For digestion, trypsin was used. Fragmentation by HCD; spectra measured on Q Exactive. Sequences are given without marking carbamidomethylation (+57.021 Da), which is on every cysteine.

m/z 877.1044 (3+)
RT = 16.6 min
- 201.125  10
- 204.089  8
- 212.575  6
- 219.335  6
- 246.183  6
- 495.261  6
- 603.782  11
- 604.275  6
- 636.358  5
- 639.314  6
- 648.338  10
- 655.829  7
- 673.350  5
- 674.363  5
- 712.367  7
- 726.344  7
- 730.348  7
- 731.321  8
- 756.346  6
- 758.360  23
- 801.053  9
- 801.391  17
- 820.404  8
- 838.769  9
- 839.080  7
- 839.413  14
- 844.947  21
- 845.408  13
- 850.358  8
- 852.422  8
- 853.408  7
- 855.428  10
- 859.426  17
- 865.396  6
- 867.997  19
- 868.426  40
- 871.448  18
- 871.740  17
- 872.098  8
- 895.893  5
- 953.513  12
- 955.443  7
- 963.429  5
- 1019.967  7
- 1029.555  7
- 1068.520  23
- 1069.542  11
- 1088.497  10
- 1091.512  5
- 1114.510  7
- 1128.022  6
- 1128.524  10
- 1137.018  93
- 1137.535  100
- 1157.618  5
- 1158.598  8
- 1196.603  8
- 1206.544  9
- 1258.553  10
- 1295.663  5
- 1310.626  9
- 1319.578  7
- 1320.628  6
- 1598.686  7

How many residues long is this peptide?
The peptide has 23 residues.

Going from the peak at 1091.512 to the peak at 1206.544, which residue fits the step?
The residue mass of aspartate (D) is 115.027, which matches the gap of 115.032.

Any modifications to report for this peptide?
The answer is no.

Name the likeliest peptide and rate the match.
#1 DLKPHEDQQDINKDTSESTTTVK: 99%

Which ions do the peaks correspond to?
y20++	1137.018
y10+	1068.520
y20+++	758.360
y21+++ 13C	801.391
b10++	603.782
y19++	1088.497
a2+	201.125
y20-NH3++	1128.524
y21+++	801.053
y12+	1310.626
b10+	1206.544
y11+	1196.603
y8+	852.422
y18++	1019.967
y17++	955.443
y13++	712.367
y12++	655.829
y2+	246.183
y20-H2O++	1128.022
y6+	636.358
b9+	1091.512